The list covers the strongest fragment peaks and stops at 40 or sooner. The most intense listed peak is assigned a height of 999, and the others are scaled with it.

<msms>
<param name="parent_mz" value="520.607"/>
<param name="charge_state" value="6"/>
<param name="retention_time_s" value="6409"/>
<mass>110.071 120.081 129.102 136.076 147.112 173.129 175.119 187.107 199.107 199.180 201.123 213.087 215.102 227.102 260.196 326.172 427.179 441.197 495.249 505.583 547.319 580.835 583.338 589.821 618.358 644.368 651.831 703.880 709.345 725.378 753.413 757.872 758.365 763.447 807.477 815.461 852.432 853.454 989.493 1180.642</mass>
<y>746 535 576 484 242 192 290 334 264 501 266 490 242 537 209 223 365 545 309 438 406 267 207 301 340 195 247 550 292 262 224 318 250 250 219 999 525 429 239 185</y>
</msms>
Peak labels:
m/z 147.11: y1
m/z 260.20: y2
m/z 583.34: y4
m/z 852.43: y7
m/z 989.49: y8
m/z 495.25: y8++
m/z 651.83: y11++
m/z 709.35: y12++
m/z 757.87: y13++
m/z 505.58: y13+++
m/z 326.17: b3
m/z 753.41: b14++
m/z 129.10: y1-H2O
m/z 427.18: DVPD internal
m/z 441.20: PEVD internal
m/z 110.07: H immonium
Peptide: VPEVDIKGPKVDIDVPDVDVHGPDWHLK
Confidence: probable, 90%
Molecular formula: C142H220N36O43 | Monoisotopic mass: 3117.6135 Da | Intensity explained: 39% | From protein: AHNAK nucleoprotein (Ahnak, E9Q616) | Species: Mus musculus | Measured neutral mass: 3117.598 Da | Stretches of unproven order: V1-E3, V4-D14, V18-V20, G22-D24, W25-H26

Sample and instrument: Species of origin: Mus musculus. Digestion was done with trypsin. Mass spectrometer: Orbitrap Exploris 480. Fragmentation method: HCD.